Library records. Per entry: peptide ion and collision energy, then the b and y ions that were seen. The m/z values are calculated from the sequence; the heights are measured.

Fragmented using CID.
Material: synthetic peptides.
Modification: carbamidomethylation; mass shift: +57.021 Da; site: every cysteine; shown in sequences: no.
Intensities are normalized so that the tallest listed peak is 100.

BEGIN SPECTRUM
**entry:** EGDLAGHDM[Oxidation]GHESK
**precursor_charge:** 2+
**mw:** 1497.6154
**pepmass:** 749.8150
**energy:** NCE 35
mz:234.1448 int:14 "y2+",
mz:478.6982 int:9 "y8++",
mz:486.2195 int:26 "b5+",
mz:500.1955 int:8 "b10++",
mz:500.2463 int:8 "y4+",
mz:507.2089 int:37 "y9++",
mz:557.2678 int:23 "y5+",
mz:633.2462 int:23 "b12++",
mz:680.2998 int:14 "b7+",
mz:704.3032 int:58 "y6+",
mz:795.3268 int:36 "b8+",
mz:819.3301 int:15 "y7+",
mz:942.3622 int:8 "b9+",
mz:956.3890 int:32 "y8+",
mz:1013.4105 int:100 "y9+",
mz:1084.4476 int:22 "y10+",
mz:1136.4425 int:7 "b11+",
mz:1265.4851 int:21 "b12+"
END SPECTRUM

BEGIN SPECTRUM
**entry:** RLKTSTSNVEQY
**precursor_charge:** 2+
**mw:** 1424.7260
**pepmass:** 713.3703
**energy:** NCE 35
mz:270.1924 int:5 "b2+",
mz:310.1397 int:11 "y2+",
mz:344.2110 int:1 "b6++",
mz:387.7271 int:1 "b7++",
mz:398.2874 int:8 "b3+",
mz:439.1823 int:3 "y3+",
mz:444.7485 int:1 "b8++",
mz:494.2827 int:5 "b9++",
mz:499.3351 int:6 "b4+",
mz:538.2507 int:5 "y4+",
mz:558.8040 int:18 "b10++",
mz:578.7776 int:3 "y10++",
mz:586.3671 int:4 "b5+",
mz:622.8333 int:100 "b11++",
mz:635.3197 int:1 "y11++",
mz:652.2937 int:2 "y5+",
mz:687.4148 int:7 "b6+",
mz:739.3257 int:2 "y6+",
mz:774.4468 int:5 "b7+",
mz:840.3734 int:2 "y7+",
mz:888.4897 int:14 "b8+",
mz:927.4054 int:3 "y8+",
mz:987.5582 int:49 "b9+",
mz:1028.4531 int:4 "y9+",
mz:1116.6007 int:58 "b10+",
mz:1156.5481 int:2 "y10+",
mz:1244.6593 int:1 "b11+",
mz:1269.6321 int:1 "y11+"
END SPECTRUM

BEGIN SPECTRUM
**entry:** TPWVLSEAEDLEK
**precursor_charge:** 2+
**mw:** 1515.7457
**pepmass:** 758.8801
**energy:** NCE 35
mz:276.1554 int:2 "y2+",
mz:385.1870 int:15 "b3+",
mz:389.2395 int:5 "y3+",
mz:417.1980 int:1 "y7++",
mz:484.2554 int:22 "b4+",
mz:504.2664 int:10 "y4+",
mz:517.2560 int:1 "y9++",
mz:566.7902 int:1 "y10++",
mz:597.3395 int:17 "b5+",
mz:633.3090 int:10 "y5+",
mz:659.8299 int:22 "y11++",
mz:684.3715 int:5 "b6+",
mz:704.3461 int:22 "y6+",
mz:708.3563 int:19 "y12++",
mz:813.4141 int:6 "b7+",
mz:833.3887 int:16 "y7+",
mz:884.4512 int:5 "b8+",
mz:920.4207 int:74 "y8+",
mz:1013.4938 int:6 "b9+",
mz:1033.5048 int:100 "y9+",
mz:1128.5208 int:6 "b10+",
mz:1132.5732 int:28 "y10+",
mz:1241.6049 int:3 "b11+",
mz:1318.6525 int:14 "y11+",
mz:1370.6475 int:5 "b12+",
mz:1415.7053 int:1 "y12+"
END SPECTRUM

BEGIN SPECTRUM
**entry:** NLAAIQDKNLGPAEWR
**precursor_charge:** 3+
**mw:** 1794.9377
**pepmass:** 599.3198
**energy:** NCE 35
mz:175.1190 int:1 "y1+",
mz:181.1028 int:1 "y2++",
mz:228.1343 int:10 "b2+",
mz:281.1426 int:1 "y4++",
mz:299.1714 int:7 "b3+",
mz:329.6690 int:27 "y5++",
mz:358.1797 int:15 "y6++",
mz:361.1983 int:6 "y2+",
mz:370.2085 int:6 "b4+",
mz:414.7218 int:3 "y7++",
mz:427.7402 int:1 "b8++",
mz:471.7432 int:1 "y8++",
mz:483.2926 int:6 "b5+",
mz:484.7616 int:11 "b9++",
mz:490.2408 int:4 "y3+",
mz:535.7907 int:2 "y9++",
mz:541.3036 int:30 "b10++",
mz:561.2780 int:34 "y4+",
mz:569.8144 int:43 "b11++",
mz:593.3042 int:6 "y10++",
mz:611.3511 int:2 "b6+",
mz:618.3408 int:1 "b12++",
mz:653.8593 int:2 "b13++",
mz:657.3335 int:13 "y11++",
mz:658.3307 int:49 "y5+",
mz:713.8755 int:21 "y12++",
mz:715.3522 int:44 "y6+",
mz:726.3781 int:1 "b7+",
mz:749.3940 int:36 "y13++",
mz:784.9126 int:100 "y14++",
mz:811.4203 int:2 "b15++",
mz:828.4363 int:2 "y7+",
mz:841.4547 int:1 "y15++",
mz:854.4730 int:3 "b8+",
mz:942.4792 int:1 "y8+",
mz:968.5160 int:9 "b9+",
mz:1070.5741 int:1 "y9+",
mz:1081.6000 int:6 "b10+",
mz:1138.6215 int:10 "b11+",
mz:1435.7540 int:1 "b14+"
END SPECTRUM

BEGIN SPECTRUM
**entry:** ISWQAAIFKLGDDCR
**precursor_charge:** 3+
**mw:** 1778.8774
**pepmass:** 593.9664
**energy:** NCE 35
mz:175.1190 int:1 "y1+",
mz:201.1234 int:5 "b2+",
mz:283.1054 int:1 "y4++",
mz:311.6161 int:1 "y5++",
mz:335.1496 int:15 "y2+",
mz:368.1581 int:1 "y6++",
mz:387.2027 int:1 "b3+",
mz:432.2056 int:3 "y7++",
mz:450.1765 int:5 "y3+",
mz:505.7398 int:8 "y8++",
mz:515.2612 int:4 "b4+",
mz:523.2951 int:1 "b9++",
mz:562.2819 int:10 "y9++",
mz:565.2035 int:4 "y4+",
mz:579.8372 int:3 "b10++",
mz:586.2984 int:4 "b5+",
mz:597.8004 int:1 "y10++",
mz:622.2250 int:15 "y5+",
mz:633.3190 int:35 "y11++",
mz:657.3355 int:6 "b6+",
mz:665.8613 int:3 "b12++",
mz:697.3483 int:29 "y12++",
mz:723.3748 int:6 "b13++",
mz:735.3090 int:9 "y6+",
mz:770.4196 int:3 "b7+",
mz:790.3879 int:100 "y13++",
mz:833.9039 int:58 "y14++",
mz:863.4040 int:1 "y7+",
mz:917.4880 int:2 "b8+",
mz:1010.4724 int:1 "y8+",
mz:1045.5829 int:2 "b9+",
mz:1123.5564 int:1 "y9+",
mz:1158.6670 int:1 "b10+"
END SPECTRUM

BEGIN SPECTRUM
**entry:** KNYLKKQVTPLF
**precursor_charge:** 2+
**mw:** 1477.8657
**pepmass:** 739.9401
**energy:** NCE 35
mz:243.1452 int:2 "b2+",
mz:279.1703 int:4 "y2+",
mz:376.2231 int:34 "y3+",
mz:388.2449 int:3 "b6++",
mz:406.2085 int:2 "b3+",
mz:452.2742 int:1 "b7++",
mz:477.2708 int:17 "y4+",
mz:519.2925 int:8 "b4+",
mz:537.3395 int:3 "y9++",
mz:552.3322 int:12 "b9++",
mz:576.3392 int:2 "y5+",
mz:600.8586 int:9 "b10++",
mz:618.8712 int:2 "y10++",
mz:647.3875 int:15 "b5+",
mz:657.4006 int:100 "b11++",
mz:675.8926 int:66 "y11++",
mz:704.3978 int:4 "y6+",
mz:775.4825 int:10 "b6+",
mz:832.4927 int:21 "y7+",
mz:903.5411 int:4 "b7+",
mz:960.5877 int:15 "y8+",
mz:1002.6095 int:27 "b8+",
mz:1073.6718 int:10 "y9+",
mz:1103.6571 int:79 "b9+",
mz:1200.7100 int:1 "b10+",
mz:1236.7351 int:9 "y10+",
mz:1313.7939 int:1 "b11+",
mz:1350.7780 int:4 "y11+"
END SPECTRUM